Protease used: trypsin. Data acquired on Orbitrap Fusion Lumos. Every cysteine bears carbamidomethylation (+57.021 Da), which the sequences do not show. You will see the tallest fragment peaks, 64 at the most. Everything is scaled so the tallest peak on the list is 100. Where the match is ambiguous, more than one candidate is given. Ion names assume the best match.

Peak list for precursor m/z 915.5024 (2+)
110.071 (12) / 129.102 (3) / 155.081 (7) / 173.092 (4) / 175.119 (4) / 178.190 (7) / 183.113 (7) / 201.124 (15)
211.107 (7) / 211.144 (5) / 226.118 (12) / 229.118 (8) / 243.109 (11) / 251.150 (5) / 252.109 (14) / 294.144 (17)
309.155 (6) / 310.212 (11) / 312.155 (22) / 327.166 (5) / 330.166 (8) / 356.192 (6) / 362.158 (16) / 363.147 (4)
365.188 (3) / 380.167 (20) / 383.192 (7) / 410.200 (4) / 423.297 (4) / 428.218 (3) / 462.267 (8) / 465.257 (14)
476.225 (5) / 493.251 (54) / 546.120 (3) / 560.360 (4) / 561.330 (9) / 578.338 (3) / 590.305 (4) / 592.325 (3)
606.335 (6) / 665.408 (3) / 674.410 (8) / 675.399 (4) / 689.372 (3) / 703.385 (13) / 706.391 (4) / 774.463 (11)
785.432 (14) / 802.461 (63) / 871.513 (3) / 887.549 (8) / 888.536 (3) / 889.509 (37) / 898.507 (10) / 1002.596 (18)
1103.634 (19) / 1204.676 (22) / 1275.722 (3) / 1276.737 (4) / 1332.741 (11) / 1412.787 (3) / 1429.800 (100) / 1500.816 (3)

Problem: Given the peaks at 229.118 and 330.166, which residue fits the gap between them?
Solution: They sit 101.048 apart, and that matches threonine (T) (residue mass 101.048).

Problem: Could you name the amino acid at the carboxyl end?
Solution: That is arginine (R).

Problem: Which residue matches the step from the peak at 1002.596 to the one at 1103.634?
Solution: Observed 101.038, residue mass 101.048, matched to threonine (T).

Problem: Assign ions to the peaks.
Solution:
ion	m/z
y1 +R	175.119
y4 +TVS	462.267
y5 +V	561.330
y6 +L	674.410
y9 +SGA	889.509
y10 +L	1002.596
y11 +T	1103.634
y12 +T	1204.676
y13 +A	1275.722
y14 +G	1332.741
y15 +P	1429.800
y16 +A	1500.816
b2 +EV	229.118
b3 +T	330.166
y9-H2O	871.513
y15-NH3	1412.787
y15-H2O++	706.391
b2-H2O	211.107
b3-H2O	312.155
b4-H2O	383.192
a2	201.124
internal PG	155.081
internal TA	173.092
internal APG	226.118
internal TAPG	327.166
y13 isotope	1276.737

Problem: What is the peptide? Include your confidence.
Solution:
1) EVTAPGATTLSGALVTVSR - 99%

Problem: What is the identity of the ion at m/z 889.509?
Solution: The m/z 889.509 peak is y9, meaning the last 9 residues (SGALVTVSR), charge 1+.

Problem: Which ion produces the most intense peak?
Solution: Ion: y15. m/z: 1429.800. Corresponds to the last 15 residues (PGATTLSGALVTVSR), charge 1+.

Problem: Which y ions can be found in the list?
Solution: y1, y4, y5, y6, y9, y10, y11, y12, y13, y14, y15 and y16.